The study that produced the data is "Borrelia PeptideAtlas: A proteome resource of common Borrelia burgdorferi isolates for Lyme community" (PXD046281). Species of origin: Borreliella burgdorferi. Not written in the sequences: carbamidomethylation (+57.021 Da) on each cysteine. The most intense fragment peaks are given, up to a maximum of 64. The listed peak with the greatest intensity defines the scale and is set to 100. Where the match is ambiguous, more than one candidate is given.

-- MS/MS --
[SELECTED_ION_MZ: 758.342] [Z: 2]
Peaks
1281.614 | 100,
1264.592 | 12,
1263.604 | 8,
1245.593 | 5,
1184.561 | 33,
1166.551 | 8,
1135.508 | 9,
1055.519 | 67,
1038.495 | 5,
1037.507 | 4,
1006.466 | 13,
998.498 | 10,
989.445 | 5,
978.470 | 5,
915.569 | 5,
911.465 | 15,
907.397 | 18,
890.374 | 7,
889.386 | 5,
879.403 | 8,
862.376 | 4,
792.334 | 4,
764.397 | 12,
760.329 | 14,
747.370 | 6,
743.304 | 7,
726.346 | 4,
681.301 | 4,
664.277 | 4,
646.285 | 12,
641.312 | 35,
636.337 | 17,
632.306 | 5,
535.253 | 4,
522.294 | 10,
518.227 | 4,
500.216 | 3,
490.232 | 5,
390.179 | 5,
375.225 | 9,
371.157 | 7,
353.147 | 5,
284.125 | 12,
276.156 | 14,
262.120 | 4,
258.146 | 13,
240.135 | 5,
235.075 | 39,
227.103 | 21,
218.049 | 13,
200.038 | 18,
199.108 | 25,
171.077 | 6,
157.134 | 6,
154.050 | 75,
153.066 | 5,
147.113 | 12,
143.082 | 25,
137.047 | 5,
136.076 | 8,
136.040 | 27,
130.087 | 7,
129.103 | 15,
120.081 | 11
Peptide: SM[Oxidation]PEGSFQNFVEK (prob. 99%)
Mods: oxidation on M2
Elemental formula: C66H98N16O23S
Calculated monoisotopic mass: 1514.6711 Da
Intensity explained: 64%
Cleavages seen: 11 of 12
Measured neutral mass: 1514.669 Da
Assigned peaks:
120.081 → F immonium
129.103 → y1-H2O
130.087 → y1-NH3
147.113 → y1
171.077 → b2-CH4SO
199.108 → internal-PE-CO
227.103 → internal-PE
235.075 → b2
258.146 → y2-H2O
262.120 → internal-NF
276.156 → y2
284.125 → internal-PEG
371.157 → internal-PEGS
375.225 → y3
390.179 → internal-FQN
490.232 → internal-NFVE
518.227 → internal-PEGSF
522.294 → y4
632.306 → y11-H2O^2+
636.337 → y5
641.312 → y11^2+
646.285 → internal-PEGSFQ
726.346 → p-CH4SO^2+
747.370 → y6-NH3
764.397 → y6
911.465 → y7
998.498 → y8
1037.507 → y9-H2O
1038.495 → y9-NH3
1055.519 → y9
1166.551 → y10-H2O
1184.561 → y10
1263.604 → y11-H2O
1264.592 → y11-NH3
1281.614 → y11